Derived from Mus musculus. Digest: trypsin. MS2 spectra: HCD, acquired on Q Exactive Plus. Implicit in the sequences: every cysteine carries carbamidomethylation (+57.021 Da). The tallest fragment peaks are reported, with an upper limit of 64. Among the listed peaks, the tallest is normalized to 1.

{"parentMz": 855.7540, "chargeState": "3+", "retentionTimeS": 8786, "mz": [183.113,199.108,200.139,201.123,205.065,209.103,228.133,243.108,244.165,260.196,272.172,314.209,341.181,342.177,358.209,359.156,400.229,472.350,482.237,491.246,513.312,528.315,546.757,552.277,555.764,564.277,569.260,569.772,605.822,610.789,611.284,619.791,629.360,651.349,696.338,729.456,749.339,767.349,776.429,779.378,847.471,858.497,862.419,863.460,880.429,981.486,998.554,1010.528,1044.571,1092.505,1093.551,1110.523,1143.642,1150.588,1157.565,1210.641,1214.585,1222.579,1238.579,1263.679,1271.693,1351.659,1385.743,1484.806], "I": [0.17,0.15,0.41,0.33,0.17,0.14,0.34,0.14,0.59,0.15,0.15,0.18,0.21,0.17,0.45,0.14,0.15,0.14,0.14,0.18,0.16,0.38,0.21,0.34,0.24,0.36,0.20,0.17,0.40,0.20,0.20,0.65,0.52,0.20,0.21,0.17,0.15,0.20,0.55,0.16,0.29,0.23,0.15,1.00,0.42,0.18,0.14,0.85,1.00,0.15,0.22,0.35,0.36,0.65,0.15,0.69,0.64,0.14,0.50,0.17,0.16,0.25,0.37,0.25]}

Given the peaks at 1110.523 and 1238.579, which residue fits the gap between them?
Between the peaks lies a gap of 128.056, matching glutamine (Q), for which the residue mass is 128.059.

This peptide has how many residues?
Length: 23 residues.

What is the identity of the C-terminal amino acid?
Residue: lysine (K).

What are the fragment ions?
mz,ion
863.460,y8
1010.528,y9
1150.588,y11-64
619.791,b11^2+
1214.585,y11
244.165,y2
776.429,y7
629.360,y6
1238.579,b11
358.209,y3
880.429,b8
528.315,y5
1110.523,b10
228.133,a3
1351.659,b12
555.764,b10^2+
696.338,b13-17^2+
546.757,b10-18^2+
341.181,y3-17
611.284,b11-17^2+
610.789,b11-18^2+
767.349,b7
981.486,b9
491.246,b9^2+
205.065,int GM(ox)
1263.679,y12-64
862.419,b8-18
749.339,b7-18
1092.505,b10-18
199.108,b2
1157.565,y10
359.156,int TEQ
482.237,b9-18^2+

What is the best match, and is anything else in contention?
TPGTWSHITEQIGM(ox)FSFTGLNPK [0.99]

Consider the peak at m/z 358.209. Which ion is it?
m/z 358.209 is identified as y3, representing the last 3 residues (NPK), charge 1+.

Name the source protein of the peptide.
Aspartate aminotransferase, cytoplasmic (Got1, P05201), residues 347 to 369.

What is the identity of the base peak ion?
m/z 863.460 is y8: the last 8 residues (SFTGLNPK), charge 1+.

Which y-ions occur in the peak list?
y2, y3, y5, y6, y7, y8, y9, y10 and y11.